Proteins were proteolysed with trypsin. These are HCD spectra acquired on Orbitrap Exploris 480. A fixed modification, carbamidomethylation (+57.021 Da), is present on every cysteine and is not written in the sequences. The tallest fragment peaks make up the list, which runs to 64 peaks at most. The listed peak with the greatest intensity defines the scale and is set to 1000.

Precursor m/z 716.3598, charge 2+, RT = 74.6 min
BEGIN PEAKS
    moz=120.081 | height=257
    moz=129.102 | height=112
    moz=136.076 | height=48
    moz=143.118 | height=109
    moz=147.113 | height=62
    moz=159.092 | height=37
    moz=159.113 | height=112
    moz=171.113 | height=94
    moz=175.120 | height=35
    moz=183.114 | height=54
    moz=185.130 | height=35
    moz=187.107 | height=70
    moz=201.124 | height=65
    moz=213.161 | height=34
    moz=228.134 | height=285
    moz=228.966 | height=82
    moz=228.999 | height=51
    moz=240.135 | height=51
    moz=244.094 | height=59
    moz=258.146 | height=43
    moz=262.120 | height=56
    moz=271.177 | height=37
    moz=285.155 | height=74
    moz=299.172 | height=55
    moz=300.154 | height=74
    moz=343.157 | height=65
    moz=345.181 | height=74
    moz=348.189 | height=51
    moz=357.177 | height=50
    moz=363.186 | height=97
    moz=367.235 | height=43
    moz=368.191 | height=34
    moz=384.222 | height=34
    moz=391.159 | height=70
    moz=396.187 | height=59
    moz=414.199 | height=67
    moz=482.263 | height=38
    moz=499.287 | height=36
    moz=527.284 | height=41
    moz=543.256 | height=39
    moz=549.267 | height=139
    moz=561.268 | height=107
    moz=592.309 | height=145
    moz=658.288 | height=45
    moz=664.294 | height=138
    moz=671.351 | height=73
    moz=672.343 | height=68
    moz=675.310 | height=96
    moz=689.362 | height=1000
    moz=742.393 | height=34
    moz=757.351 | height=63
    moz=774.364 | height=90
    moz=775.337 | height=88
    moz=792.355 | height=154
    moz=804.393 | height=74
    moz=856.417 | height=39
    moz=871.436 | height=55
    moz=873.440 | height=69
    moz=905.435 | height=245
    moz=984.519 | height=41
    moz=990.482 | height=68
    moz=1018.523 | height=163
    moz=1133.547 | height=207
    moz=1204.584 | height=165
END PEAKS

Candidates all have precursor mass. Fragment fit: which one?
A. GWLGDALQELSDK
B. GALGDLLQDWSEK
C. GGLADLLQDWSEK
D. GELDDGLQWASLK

Option: C; peptide: GGLADLLQDWSEK. Counting the matched b and y ions gives 2 for A, 11 for B, 13 for C and 2 for D.

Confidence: secure
Interpreted peaks: 129.102 -> y1-H2O | 147.113 -> y1 | 159.092 -> imm. W | 228.134 -> b3 | 258.146 -> y2-H2O | 271.177 -> a4 | 299.172 -> b4 | 300.154 -> int. LAD | 345.181 -> y3-H2O | 357.177 -> int. LQD | 363.186 -> y3 | 396.187 -> b5-H2O | 414.199 -> b5 | 499.287 -> a6 | 527.284 -> b6 | 543.256 -> int. LQDW | 549.267 -> y4 | 664.294 -> y5 | 792.355 -> y6 | 905.435 -> y7 | 1018.523 -> y8 | 1133.547 -> y9 | 1204.584 -> y10